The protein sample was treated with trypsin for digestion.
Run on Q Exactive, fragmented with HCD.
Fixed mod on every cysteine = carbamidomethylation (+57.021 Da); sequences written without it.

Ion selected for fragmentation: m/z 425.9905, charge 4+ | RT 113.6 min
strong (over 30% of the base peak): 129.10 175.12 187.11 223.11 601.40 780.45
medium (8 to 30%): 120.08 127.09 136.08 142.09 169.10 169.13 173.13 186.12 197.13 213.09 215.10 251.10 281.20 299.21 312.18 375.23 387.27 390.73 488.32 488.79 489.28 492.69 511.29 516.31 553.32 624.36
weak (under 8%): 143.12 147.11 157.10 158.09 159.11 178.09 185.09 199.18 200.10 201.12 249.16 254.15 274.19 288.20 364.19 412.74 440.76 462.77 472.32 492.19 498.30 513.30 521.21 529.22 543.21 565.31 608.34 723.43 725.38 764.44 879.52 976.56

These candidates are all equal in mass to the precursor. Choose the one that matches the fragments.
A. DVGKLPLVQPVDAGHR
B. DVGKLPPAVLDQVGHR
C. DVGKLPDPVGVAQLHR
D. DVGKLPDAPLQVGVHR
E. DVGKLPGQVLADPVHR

The peptide is DVGKLPDPVGVAQLHR (C). b and y ions matched: 5 for A, 5 for B, 13 for C, 7 for D and 4 for E.

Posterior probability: 0.99
Labelled peaks:
  158.09 y1-NH3
  175.12 y1
  187.11 a2
  215.10 b2
  254.15 int PVG
  299.21 int GKL
  312.18 y2
  390.73 y7²⁺
  488.79 y9²⁺
  513.30 b5
  553.32 y4
  624.36 y5
  723.43 y6
  725.38 b7
  780.45 y7
  879.52 y8
  976.56 y9
Likely also present: SYLISIR/2 at m/z 426.25, with b2 251.10, y2 288.20, b3 364.19, y3 375.23, y4 488.32, y5 601.40